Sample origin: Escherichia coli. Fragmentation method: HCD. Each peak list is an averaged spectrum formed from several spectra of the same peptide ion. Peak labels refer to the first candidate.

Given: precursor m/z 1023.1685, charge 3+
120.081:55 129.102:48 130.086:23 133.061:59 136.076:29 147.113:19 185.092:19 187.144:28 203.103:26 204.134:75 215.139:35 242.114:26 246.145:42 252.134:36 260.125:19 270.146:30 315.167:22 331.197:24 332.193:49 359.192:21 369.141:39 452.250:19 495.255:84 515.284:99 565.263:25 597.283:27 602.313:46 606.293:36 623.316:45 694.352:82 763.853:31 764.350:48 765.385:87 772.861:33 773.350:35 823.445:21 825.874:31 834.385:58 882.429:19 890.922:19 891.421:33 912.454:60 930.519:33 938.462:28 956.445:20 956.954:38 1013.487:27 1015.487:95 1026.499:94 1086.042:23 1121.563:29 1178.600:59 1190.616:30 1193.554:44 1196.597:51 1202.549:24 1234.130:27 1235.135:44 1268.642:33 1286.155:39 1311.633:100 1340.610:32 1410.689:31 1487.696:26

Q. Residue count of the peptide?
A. The peptide has 28 residues.

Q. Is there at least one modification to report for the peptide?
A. No, there is none to report.

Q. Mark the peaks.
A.
* 147.113 = y(1)
* 204.134 = y(2)
* 332.193 = y(3)
* 495.255 = y(4)
* 623.316 = y(5)
* 765.385 = y(7)
* 912.454 = y(8)
* 1026.499 = y(9)
* 1196.597 = y(11)
* 1311.633 = y(12)
* 1410.689 = y(13)
* 203.103 = b(2)
* 260.125 = b(3)
* 359.192 = b(4)
* 1193.554 = b(11)
* 597.283 = b(11)++
* 1340.610 = b(12)
* 1487.696 = b(13)
* 772.861 = b(14)++
* 129.102 = y(1)-H2O
* 130.086 = y(1)-NH3
* 315.167 = y(3)-NH3
* 606.293 = y(5)-NH3
* 185.092 = b(2)-H2O
* 242.114 = b(3)-H2O
* 763.853 = b(14)-H2O++
* 764.350 = b(14)-NH3++
* 956.445 = b(18)-NH3++
* 331.197 = a(4)
* 120.081 = F immonium
* 136.076 = Y immonium
* 773.350 = b(14)++ 13C
* 956.954 = b(18)-NH3++ 13C

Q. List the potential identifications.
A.
- TTGVATYRNNDFFGLVDGLNFAAQYQGK | 0.99

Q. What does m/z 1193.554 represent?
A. The ion b(11) gives the peak at m/z 1193.554; it corresponds to the first 11 residues (TTGVATYRNND), charge 1+.

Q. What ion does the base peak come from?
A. mz=1311.633; ion=y(12); description=the last 12 residues (DGLNFAAQYQGK), charge 1+

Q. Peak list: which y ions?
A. y1, y2, y3, y4, y5, y7, y8, y9, y11, y12 and y13.

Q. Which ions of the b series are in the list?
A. b2, b3, b4, b11, b12, b13 and b14.